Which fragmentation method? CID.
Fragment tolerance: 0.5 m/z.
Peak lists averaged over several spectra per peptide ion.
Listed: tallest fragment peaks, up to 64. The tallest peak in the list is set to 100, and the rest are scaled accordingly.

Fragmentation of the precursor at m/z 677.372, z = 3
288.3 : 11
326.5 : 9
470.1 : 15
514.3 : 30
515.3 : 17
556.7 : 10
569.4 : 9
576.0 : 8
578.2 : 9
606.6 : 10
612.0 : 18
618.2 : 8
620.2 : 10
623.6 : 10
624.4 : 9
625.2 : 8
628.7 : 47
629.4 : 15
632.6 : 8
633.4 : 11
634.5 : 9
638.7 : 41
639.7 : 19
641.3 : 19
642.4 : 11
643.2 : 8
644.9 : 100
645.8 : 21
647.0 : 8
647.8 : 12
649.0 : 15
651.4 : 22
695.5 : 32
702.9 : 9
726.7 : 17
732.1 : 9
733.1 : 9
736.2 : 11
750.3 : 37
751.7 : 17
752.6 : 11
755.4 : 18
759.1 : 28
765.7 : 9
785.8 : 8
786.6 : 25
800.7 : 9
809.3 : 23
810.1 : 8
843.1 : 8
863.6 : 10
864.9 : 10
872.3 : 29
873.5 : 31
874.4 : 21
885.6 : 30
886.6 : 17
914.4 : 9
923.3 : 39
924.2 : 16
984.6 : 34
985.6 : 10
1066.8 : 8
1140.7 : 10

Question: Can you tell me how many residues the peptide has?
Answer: The peptide has 18 residues.

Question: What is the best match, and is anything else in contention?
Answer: GKVENINPLSDIVHPELR 0.99

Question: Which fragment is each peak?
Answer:
m/z 288.3: y2+
m/z 514.3: y4+
m/z 624.4: b6-NH3+
m/z 632.6: b12-NH3++
m/z 633.4: y5-H2O+
m/z 638.7: y11++
m/z 641.3: b6+ or b12++
m/z 651.4: y5+
m/z 695.5: y12++
m/z 750.3: y6+
m/z 755.4: b7+
m/z 759.1: b14++
m/z 809.3: y14++
m/z 863.6: y7+
m/z 873.5: y15++
m/z 923.3: y16++

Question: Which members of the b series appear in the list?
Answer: b7 and b14.

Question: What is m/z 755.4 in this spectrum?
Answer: The m/z 755.4 peak is b7+, meaning the first 7 residues (GKVENIN), charge 1+.